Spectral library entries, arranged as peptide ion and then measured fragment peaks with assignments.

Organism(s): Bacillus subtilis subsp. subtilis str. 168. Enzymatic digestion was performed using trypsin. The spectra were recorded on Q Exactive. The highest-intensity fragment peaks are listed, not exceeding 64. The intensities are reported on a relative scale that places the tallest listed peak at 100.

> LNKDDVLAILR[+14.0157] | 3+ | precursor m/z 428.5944
(120.081 1.9)
(129.103 11.1)
(130.087 7.2)
(136.076 1.9)
(147.114 1.5)
(149.045 1.7)
(156.113 6.2)
(157.134 15.6) (internal LA-CO)
(167.056 5.8)
(172.109 9.1) (y1-NH3)
(183.113 2.7)
(185.129 9.7) (internal LA)
(189.135 4.3) (y1)
(199.180 4.1) (internal IL-CO)
(203.128 1.2)
(208.155 1.9) (y3²⁺)
(209.093 2.7)
(225.042 1.2)
(226.119 3.9)
(227.175 3.1) (internal IL)
(228.134 2.3) (b2)
(233.129 2.2)
(243.145 3.1) (internal NK)
(244.130 2.8) (internal KD)
(244.166 2.4)
(285.193 18.2) (y2-NH3)
(293.646 5.1) (b5²⁺)
(298.213 1.7) (internal LAI)
(302.219 29.7) (y2)
(330.129 3.0) (internal DDV)
(341.018 1.4)
(341.145 1.3)
(356.229 2.2) (b3)
(358.172 2.2) (internal NKD)
(359.029 38.0)
(359.156 3.2) (internal KDD)
(363.214 1.7)
(385.721 1.8)
(398.274 3.1) (y3-NH3)
(401.225 1.0)
(415.303 37.6) (y3)
(430.229 2.4)
(454.235 1.8) (b4-NH3)
(458.225 4.5) (internal KDDV)
(469.316 2.0) (y4-NH3)
(471.253 2.1) (b4)
(473.198 3.8) (internal NKDD)
(484.163 1.8)
(486.341 100.0) (y4)
(527.250 1.3)
(533.817 1.7)
(544.272 4.0)
(569.259 2.1) (b5-NH3)
(572.273 2.7)
(586.284 11.8) (b5)
(599.426 27.7) (y5)
(640.331 6.2)
(657.357 18.2) (a6)
(668.325 3.5) (b6-NH3)
(685.353 13.5) (b6)
(698.494 1.3) (y6)
(756.383 1.0)
(813.529 2.2)
(928.536 2.4)
Estimated confidence: good, 90%